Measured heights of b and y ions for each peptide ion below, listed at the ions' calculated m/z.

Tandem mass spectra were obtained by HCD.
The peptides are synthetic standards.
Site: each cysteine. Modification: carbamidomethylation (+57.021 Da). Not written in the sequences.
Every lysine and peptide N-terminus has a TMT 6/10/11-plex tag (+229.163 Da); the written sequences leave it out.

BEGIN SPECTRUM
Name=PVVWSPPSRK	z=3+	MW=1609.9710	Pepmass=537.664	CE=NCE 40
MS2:
266.692 ... 2 "y2^2+"
310.208 ... 1 "y3^2+"
327.223 ... 4 "b1"
358.734 ... 3 "y4^2+"
376.276 ... 72 "y1"
407.261 ... 40 "y5^2+"
426.291 ... 76 "b2"
450.777 ... 17 "y6^2+"
525.360 ... 100 "b3"
543.817 ... 19 "y7^2+"
593.351 ... 30 "y8^2+"
618.359 ... 9 "b9^2+"
642.885 ... 11 "y9^2+"
711.439 ... 43 "b4"
716.462 ... 15 "y4"
798.471 ... 51 "b5"
813.514 ... 59 "y5"
900.546 ... 51 "y6"
1086.626 ... 52 "y7"
1185.694 ... 28 "y8"
1284.763 ... 13 "y9"
END SPECTRUM

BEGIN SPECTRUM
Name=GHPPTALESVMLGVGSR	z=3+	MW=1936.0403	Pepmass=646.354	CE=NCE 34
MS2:
175.119 ... 5 "y1"
212.629 ... 1 "b2^2+"
261.155 ... 8 "b3^2+"
262.151 ... 2 "y2"
287.192 ... 7 "b1"
309.682 ... 1 "b4^2+"
319.172 ... 8 "y3"
360.206 ... 27 "b5^2+"
395.724 ... 66 "b6^2+"
418.241 ... 6 "y4"
424.251 ... 100 "b2"
452.266 ... 37 "b7^2+"
475.262 ... 41 "y5"
516.787 ... 45 "b8^2+"
521.303 ... 4 "b3"
560.303 ... 36 "b9^2+"
588.346 ... 31 "y6"
609.838 ... 12 "b10^2+"
675.358 ... 6 "b11^2+"
708.879 ... 2 "y14^2+"
719.387 ... 46 "y7"
731.900 ... 2 "b12^2+"
757.406 ... 24 "y15^2+"
760.411 ... 2 "b13^2+"
790.441 ... 5 "b6"
818.455 ... 14 "y8"
903.525 ... 3 "b7"
905.487 ... 31 "y9"
1032.568 ... 2 "b8"
1034.530 ... 24 "y10"
1147.614 ... 9 "y11"
1218.668 ... 7 "b10"
1319.699 ... 3 "y13"
1416.752 ... 2 "y14"
END SPECTRUM

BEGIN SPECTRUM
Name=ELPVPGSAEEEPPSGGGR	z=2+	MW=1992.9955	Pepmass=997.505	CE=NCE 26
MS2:
175.119 ... 3 "y1"
289.162 ... 2 "y3"
346.183 ... 3 "y4"
359.213 ... 41 "b1"
433.215 ... 1 "y5"
472.297 ... 100 "b2"
530.268 ... 3 "y6"
569.350 ... 10 "b3"
627.321 ... 91 "y7"
663.800 ... 14 "y14^2+"
668.418 ... 88 "b4"
756.363 ... 13 "y8"
761.860 ... 5 "y16^2+"
818.402 ... 12 "y17^2+"
822.492 ... 2 "b6"
885.406 ... 9 "y9"
909.524 ... 4 "b7"
980.561 ... 3 "b8"
1014.449 ... 3 "y10"
1085.486 ... 3 "y11"
1109.604 ... 8 "b9"
1172.518 ... 3 "y12"
1229.539 ... 4 "y13"
1238.647 ... 11 "b10"
1326.592 ... 75 "y14"
1367.689 ... 48 "b11"
1425.661 ... 3 "y15"
1464.742 ... 2 "b12"
1522.713 ... 68 "y16"
1635.797 ... 9 "y17"
1819.891 ... 1 "b17"
END SPECTRUM

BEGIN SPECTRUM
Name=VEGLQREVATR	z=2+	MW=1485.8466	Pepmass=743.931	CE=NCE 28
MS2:
175.119 ... 100 "y1"
276.167 ... 11 "y2"
329.239 ... 44 "b1"
347.204 ... 11 "y3"
446.272 ... 48 "y4"
456.777 ... 8 "b6^2+"
458.281 ... 57 "b2"
515.303 ... 82 "b3"
521.298 ... 12 "b7^2+"
570.832 ... 10 "b8^2+"
575.315 ... 21 "y5"
579.815 ... 4 "y10^2+"
606.351 ... 13 "b9^2+"
628.387 ... 36 "b4"
656.875 ... 23 "b10^2+"
731.416 ... 4 "y6"
756.445 ... 27 "b5"
859.474 ... 3 "y7"
912.546 ... 11 "b6"
1029.580 ... 18 "y9"
1041.589 ... 16 "b7"
1158.623 ... 12 "y10"
1211.695 ... 6 "b9"
END SPECTRUM

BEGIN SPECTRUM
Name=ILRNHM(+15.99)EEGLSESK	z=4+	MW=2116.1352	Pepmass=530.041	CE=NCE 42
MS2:
232.158 ... 8 "y2^2+"
288.519 ... 2 "b5^3+"
306.723 ... 3 "b3^2+"
337.530 ... 4 "b6^3+"
343.254 ... 6 "b1"
363.745 ... 4 "b4^2+"
376.276 ... 58 "y1"
380.545 ... 5 "b7^3+"
423.559 ... 3 "b8^3+"
432.274 ... 25 "b5^2+"
442.566 ... 7 "b9^3+"
456.338 ... 2 "b2"
463.308 ... 100 "y2"
480.261 ... 2 "b10^3+"
505.792 ... 5 "b6^2+"
570.313 ... 7 "b7^2+"
592.350 ... 20 "y3"
612.439 ... 2 "b3"
634.835 ... 13 "b8^2+"
663.345 ... 27 "b9^2+"
679.382 ... 16 "y4"
719.887 ... 3 "b10^2+"
726.482 ... 2 "b4"
863.541 ... 1 "b5"
END SPECTRUM

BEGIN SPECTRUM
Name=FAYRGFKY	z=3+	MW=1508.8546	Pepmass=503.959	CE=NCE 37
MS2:
182.081 ... 13 "y1"
377.239 ... 45 "b1"
384.224 ... 25 "b4^2+"
412.734 ... 5 "b5^2+"
448.276 ... 100 "b2"
450.269 ... 10 "y5^2+"
531.800 ... 6 "y6^2+"
539.339 ... 70 "y2"
567.319 ... 28 "y7^2+"
611.339 ... 55 "b3"
686.407 ... 27 "y3"
743.429 ... 100 "y4"
971.530 ... 17 "b6"
END SPECTRUM

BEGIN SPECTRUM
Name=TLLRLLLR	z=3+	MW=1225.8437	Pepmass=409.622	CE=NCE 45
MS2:
175.119 ... 100 "y1"
288.203 ... 21 "y2"
331.218 ... 99 "b1"
335.740 ... 4 "y5^2+"
357.247 ... 54 "b4^2+"
392.282 ... 4 "y6^2+"
401.287 ... 28 "y3"
413.789 ... 7 "b5^2+"
444.302 ... 73 "b2"
448.824 ... 3 "y7^2+"
470.331 ... 1 "b6^2+"
514.371 ... 35 "y4"
557.386 ... 24 "b3"
713.487 ... 1 "b4"
END SPECTRUM

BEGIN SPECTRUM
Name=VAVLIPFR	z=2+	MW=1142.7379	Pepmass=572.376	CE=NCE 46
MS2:
175.119 ... 61 "y1"
322.187 ... 3 "y2"
329.239 ... 34 "b1"
400.276 ... 63 "b2"
419.240 ... 34 "y3"
499.344 ... 100 "b3"
532.324 ... 7 "y4"
612.428 ... 61 "b4"
645.408 ... 6 "y5"
725.512 ... 8 "b5"
744.477 ... 4 "y6"
815.514 ... 12 "y7"
END SPECTRUM

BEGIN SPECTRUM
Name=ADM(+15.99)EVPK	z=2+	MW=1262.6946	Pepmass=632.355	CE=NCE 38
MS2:
301.207 ... 15 "b1"
376.276 ... 10 "y1"
416.234 ... 47 "b2"
473.328 ... 100 "y2"
563.270 ... 2 "b3"
572.397 ... 14 "y3"
692.312 ... 11 "b4"
701.440 ... 6 "y4"
791.381 ... 11 "b5"
848.475 ... 3 "y5"
963.502 ... 1 "y6"
END SPECTRUM

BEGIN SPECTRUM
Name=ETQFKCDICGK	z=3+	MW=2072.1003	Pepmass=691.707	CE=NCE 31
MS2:
359.213 ... 20 "b1"
376.276 ... 6 "y1"
433.297 ... 14 "y2"
460.260 ... 6 "b2"
546.826 ... 15 "b5^2+"
588.319 ... 7 "b3"
593.328 ... 23 "y3"
626.842 ... 7 "b6^2+"
669.867 ... 13 "y7^2+"
684.355 ... 100 "b7^2+"
706.412 ... 43 "y4"
735.387 ... 4 "b4"
740.897 ... 12 "b8^2+"
743.402 ... 8 "y8^2+"
807.431 ... 7 "y9^2+"
820.912 ... 6 "b9^2+"
821.439 ... 9 "y5"
849.423 ... 2 "b10^2+"
857.955 ... 16 "y10^2+"
981.469 ... 6 "y6"
1367.703 ... 2 "b7"
END SPECTRUM

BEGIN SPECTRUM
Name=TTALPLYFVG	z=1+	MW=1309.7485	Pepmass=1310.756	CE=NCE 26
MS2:
331.218 ... 2 "b1"
432.266 ... 4 "b2"
503.303 ... 20 "b3"
616.387 ... 100 "b4"
695.376 ... 12 "y6"
713.440 ... 4 "b5"
808.460 ... 3 "y7"
826.524 ... 26 "b6"
989.587 ... 39 "b7"
1136.655 ... 35 "b8"
1235.724 ... 35 "b9"
END SPECTRUM

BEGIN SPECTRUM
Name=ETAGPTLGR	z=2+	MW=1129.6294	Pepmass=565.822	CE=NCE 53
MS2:
175.119 ... 100 "y1"
232.140 ... 27 "y2"
272.166 ... 3 "y5^2+"
345.224 ... 15 "y3"
359.213 ... 74 "b1"
446.272 ... 3 "y4"
460.260 ... 55 "b2"
531.298 ... 43 "b3"
543.325 ... 7 "y5"
588.319 ... 95 "b4"
600.346 ... 8 "y6"
671.383 ... 6 "y7"
685.372 ... 5 "b5"
772.431 ... 8 "y8"
786.419 ... 5 "b6"
END SPECTRUM

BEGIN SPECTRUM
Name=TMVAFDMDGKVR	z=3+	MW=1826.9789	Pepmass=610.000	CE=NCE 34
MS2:
175.119 ... 26 "y1"
331.218 ... 14 "b1"
344.737 ... 100 "y4^2+"
402.250 ... 4 "y5^2+"
462.258 ... 22 "b2"
467.771 ... 82 "y6^2+"
525.284 ... 2 "y7^2+"
561.327 ... 30 "b3"
598.818 ... 4 "y8^2+"
632.364 ... 34 "b4"
634.337 ... 8 "y9^2+"
683.871 ... 8 "y10^2+"
688.467 ... 12 "y4"
777.907 ... 10 "b10^2+"
779.432 ... 10 "b5"
803.494 ... 4 "y5"
827.441 ... 10 "b11^2+"
894.459 ... 46 "b6"
934.534 ... 6 "y6"
1049.561 ... 6 "y7"
1140.527 ... 18 "b8"
1196.630 ... 8 "y8"
1267.667 ... 10 "y9"
1366.735 ... 4 "y10"
END SPECTRUM